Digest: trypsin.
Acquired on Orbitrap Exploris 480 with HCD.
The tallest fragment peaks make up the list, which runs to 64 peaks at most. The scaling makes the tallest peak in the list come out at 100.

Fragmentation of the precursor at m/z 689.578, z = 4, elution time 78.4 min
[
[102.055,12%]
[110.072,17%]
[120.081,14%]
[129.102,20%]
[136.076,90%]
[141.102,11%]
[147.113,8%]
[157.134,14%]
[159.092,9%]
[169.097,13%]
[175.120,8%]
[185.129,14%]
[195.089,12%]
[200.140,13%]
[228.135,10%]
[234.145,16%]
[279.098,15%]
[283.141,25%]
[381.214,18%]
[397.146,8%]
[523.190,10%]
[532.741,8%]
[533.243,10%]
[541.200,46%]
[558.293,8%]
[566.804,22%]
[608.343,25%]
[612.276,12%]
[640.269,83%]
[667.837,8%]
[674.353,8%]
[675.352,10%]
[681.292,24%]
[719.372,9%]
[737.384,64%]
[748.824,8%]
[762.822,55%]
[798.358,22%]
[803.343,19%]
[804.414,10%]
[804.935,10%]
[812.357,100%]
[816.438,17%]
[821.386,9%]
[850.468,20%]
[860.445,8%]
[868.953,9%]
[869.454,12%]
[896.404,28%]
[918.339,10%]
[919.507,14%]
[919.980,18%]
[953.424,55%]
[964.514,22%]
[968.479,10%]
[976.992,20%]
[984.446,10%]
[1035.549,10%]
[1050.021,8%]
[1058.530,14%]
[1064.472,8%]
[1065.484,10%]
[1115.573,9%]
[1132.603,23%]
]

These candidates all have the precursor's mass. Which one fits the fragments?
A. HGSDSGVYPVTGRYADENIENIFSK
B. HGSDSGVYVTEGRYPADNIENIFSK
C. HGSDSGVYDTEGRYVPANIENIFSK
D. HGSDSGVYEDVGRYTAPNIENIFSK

The peptide is HGSDSGVYDTEGRYVPANIENIFSK (C). Matched ions (b and y): 16 for A, 16 for B, 22 for C and 19 for D.

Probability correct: 99%
Ions assigned:
m/z 102.06: Imm-E
m/z 110.07: Imm-H
m/z 120.08: Imm-F
m/z 129.10: y1-H2O
m/z 136.08: Imm-Y
m/z 141.10: int PA-CO
m/z 147.11: y1
m/z 169.10: int PA
m/z 195.09: b2
m/z 200.14: int NI-CO
m/z 228.14: int NI
m/z 234.15: y2
m/z 279.10: int YD
m/z 283.14: int PAN
m/z 381.21: y3
m/z 397.15: b4
m/z 523.19: b6-H2O
m/z 541.20: b6
m/z 558.29: y10-NH3++
m/z 566.80: y10++
m/z 608.34: y5
m/z 612.28: a7
m/z 640.27: b7
m/z 681.29: b13++
m/z 719.37: y6-H2O
m/z 737.38: y6
m/z 762.82: b14++
m/z 812.36: b15++
m/z 850.47: y7
m/z 860.45: y15-NH3++
m/z 868.95: y15++
m/z 869.45: y15++ M+1
m/z 896.40: b17++
m/z 953.42: b18++
m/z 964.51: y8
m/z 968.48: y17-NH3++
m/z 976.99: y17++
m/z 1035.55: y9
m/z 1058.53: y18++
m/z 1065.48: b20-H2O++
m/z 1115.57: y10-NH3
m/z 1132.60: y10